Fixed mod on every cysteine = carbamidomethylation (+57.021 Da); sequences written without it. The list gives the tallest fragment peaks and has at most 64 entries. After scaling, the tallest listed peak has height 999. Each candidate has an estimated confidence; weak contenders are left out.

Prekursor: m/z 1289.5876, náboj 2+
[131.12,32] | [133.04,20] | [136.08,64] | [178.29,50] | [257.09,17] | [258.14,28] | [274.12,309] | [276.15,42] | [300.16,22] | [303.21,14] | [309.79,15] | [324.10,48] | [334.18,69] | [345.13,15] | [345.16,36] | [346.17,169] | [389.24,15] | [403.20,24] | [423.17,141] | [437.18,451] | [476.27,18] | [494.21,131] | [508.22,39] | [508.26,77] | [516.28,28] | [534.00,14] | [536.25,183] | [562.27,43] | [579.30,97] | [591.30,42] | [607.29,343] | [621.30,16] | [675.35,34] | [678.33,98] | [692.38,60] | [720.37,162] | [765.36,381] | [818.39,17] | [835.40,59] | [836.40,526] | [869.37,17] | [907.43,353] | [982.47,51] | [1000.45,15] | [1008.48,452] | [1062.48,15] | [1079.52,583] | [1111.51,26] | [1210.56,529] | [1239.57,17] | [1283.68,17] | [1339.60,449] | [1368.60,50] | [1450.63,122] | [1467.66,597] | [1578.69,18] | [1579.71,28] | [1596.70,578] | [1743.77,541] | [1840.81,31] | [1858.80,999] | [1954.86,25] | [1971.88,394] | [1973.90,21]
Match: LCYVALDFEQEMATAASSS(+27.99)SLEK
Est. probability: 0.80
Close rivals: LCYVALDFEQEMATAASSSS(+27.99)LEK 0.05
Assigned peaks (best match): 133.04 Imm-C(cam) | 136.08 Imm-Y | 258.14 y2-H2O | 274.12 b2 | 276.15 y2 | 300.16 internal ALD | 324.10 internal CY | 334.18 internal YVA | 389.24 y3 | 423.17 internal CYV | 437.18 b3 | 476.27 y4 | 494.21 internal CYVA | 508.26 a4 | 536.25 b4 | 579.30 a5 | 591.30 y5 | 607.29 b5 | 678.33 y6 | 692.38 a6 | 720.37 b6 | 765.36 y7 | 818.39 y8-H2O | 835.40 b7 | 836.40 y8 | 907.43 y9 | 982.47 b8 | 1008.48 y10 | 1079.52 y11 | 1111.51 b9 | 1210.56 y12 | 1239.57 b10 | 1339.60 y13 | 1368.60 b11 | 1450.63 y14-NH3 | 1467.66 y14 | 1578.69 y15-H2O | 1596.70 y15 | 1743.77 y16 | 1858.80 y17 | 1954.86 y18-NH3 | 1971.88 y18

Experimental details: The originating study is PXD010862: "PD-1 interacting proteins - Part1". The biological source of the sample is Mus musculus. The sample: material: CD4+ effector T cells; extract: Strep-Tactin affinity purification of PD-1 complexes. Protease for the digest: trypsin. Run on Orbitrap Fusion Lumos. These are deconvoluted peaks, so an ion of higher charge, the precursor included, can appear at its 1+ m/z.